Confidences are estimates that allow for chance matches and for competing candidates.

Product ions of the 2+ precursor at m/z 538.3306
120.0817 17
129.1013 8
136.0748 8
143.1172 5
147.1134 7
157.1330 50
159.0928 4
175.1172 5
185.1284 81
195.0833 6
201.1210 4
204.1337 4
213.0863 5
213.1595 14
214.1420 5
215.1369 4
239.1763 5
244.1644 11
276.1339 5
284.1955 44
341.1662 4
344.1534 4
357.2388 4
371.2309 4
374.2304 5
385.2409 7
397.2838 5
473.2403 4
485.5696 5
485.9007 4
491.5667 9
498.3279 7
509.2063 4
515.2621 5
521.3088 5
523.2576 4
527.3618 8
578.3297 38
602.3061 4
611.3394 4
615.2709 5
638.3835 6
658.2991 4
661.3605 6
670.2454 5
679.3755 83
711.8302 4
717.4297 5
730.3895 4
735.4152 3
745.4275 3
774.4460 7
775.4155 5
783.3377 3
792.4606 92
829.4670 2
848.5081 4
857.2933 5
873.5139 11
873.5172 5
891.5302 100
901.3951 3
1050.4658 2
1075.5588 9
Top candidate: AIVLTGFGGLK
Assignment confidence: 0.99
Competing matches: none in contention
Chemical formula: C51H86N12O13
Theoretical neutral mass: 1074.6437 Da
Share of listed intensity explained: 72%
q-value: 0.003
Stretches of unproven order: A1-I2, F7-L10
What each peak is:
147.1134: y_1
521.3088: y_5
578.3297: y_6
679.3755: y_7
792.4606: y_8
891.5302: y_9
185.1284: b_2
284.1955: b_3
397.2838: b_4
498.3279: b_5
129.1013: y_1-H2O
661.3605: y_7-H2O
774.4460: y_8-H2O
873.5172: y_9-H2O
157.1330: a_2
213.1595: int(IV)
215.1369: int(LT)
371.2309: int(VLTG)
120.0817: imm. F

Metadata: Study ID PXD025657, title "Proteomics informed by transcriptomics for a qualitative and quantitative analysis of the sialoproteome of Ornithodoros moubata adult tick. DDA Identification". The specimen is from Ornithodoros moubata. The peptides come from proteins digested with trypsin. The data come from TripleTOF 6600.